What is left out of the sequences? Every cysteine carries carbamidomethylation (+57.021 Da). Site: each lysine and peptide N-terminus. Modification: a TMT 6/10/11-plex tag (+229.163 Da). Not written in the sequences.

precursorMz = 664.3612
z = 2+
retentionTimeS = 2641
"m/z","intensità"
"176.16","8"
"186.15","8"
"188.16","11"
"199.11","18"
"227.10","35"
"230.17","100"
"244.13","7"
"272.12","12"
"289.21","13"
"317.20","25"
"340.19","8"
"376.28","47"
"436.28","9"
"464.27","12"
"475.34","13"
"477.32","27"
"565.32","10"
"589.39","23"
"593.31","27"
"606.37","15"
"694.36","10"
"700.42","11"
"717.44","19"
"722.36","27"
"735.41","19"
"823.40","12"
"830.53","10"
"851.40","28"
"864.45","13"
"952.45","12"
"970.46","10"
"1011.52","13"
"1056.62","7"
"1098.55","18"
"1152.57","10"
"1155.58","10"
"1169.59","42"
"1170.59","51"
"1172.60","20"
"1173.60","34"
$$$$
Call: SFEEETK - 99%
Mods: only the fixed ones
Monoisotopic mass: 1326.7073 Da
Error: +0.4 ppm
Bonds covered: 6 of 6
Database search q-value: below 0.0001
Observed mass: 1326.708 Da
Residues whose order the peaks leave open: none
Labelled peaks: y1 (376.28), y2 (477.32), y3 (606.37), y4 (735.41), y5 (864.45), y6 (1011.52), b1 (317.20), b2 (464.27), b3 (593.31), b4 (722.36), b5 (851.40), b6 (952.45), a1 (289.21), a2 (436.28), a3 (565.32), a4 (694.36), a5 (823.40), cleaved tag (230.17)

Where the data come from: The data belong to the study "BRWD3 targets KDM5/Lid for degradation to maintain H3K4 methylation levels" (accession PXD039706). Sample origin: Drosophila melanogaster. Recorded for this sample: material: embryos; time: 18-24 h after egg laying; extract: anti-HA immunoprecipitation; mixed conditions: BRWD3-HA IP and Oregon-R control IP, 3 replicates each. Peptides were produced with trypsin as the protease. Mass spectrometer: Orbitrap Fusion. Fragmentation method: HCD.